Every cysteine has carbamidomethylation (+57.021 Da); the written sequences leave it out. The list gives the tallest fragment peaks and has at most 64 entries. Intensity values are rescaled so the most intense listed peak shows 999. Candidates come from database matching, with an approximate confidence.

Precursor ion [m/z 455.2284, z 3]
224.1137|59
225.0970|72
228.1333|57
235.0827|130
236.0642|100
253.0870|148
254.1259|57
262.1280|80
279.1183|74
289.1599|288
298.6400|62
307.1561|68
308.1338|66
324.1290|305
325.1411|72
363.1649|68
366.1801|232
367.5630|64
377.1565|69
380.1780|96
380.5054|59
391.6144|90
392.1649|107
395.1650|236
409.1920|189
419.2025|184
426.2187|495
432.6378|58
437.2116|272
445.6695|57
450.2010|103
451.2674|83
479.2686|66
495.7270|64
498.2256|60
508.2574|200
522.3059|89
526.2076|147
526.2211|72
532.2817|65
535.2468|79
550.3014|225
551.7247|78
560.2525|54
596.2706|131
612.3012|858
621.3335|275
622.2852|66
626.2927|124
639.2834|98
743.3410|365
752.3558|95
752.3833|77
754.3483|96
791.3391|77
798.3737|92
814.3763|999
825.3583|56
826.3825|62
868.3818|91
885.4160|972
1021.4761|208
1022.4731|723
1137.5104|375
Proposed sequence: IIDHAAMWHGGR
Assignment confidence: 0.99
Other candidates: -
Mods: none; Calculated monoisotopic mass: 1362.6615 Da; Mass error: +1.4 ppm; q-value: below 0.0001
Peak assignments: 289.1599 y3, 324.1290 DHA internal, 366.1801 IDH internal, 395.1650 DHAA internal, 409.1920 y4-NH3, 426.2187 y4, 437.2116 IDHA internal, 451.2674 a4, 479.2686 b4, 522.3059 a5, 526.2211 AMWH internal, 532.2817 b5-H2O, 550.3014 b5, 560.2525 y10-H2O^2, 612.3012 y5, 621.3335 b6, 743.3410 y6, 752.3833 b7, 814.3763 y7, 868.3818 y8-NH3, 885.4160 y8, 1022.4731 y9, 1137.5104 y10

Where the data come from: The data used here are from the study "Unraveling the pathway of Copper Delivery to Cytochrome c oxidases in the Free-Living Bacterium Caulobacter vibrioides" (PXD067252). The sample was taken from Caulobacter vibrioides NA1000. The sample was digested using trypsin. MS/MS acquired on timsTOF Pro.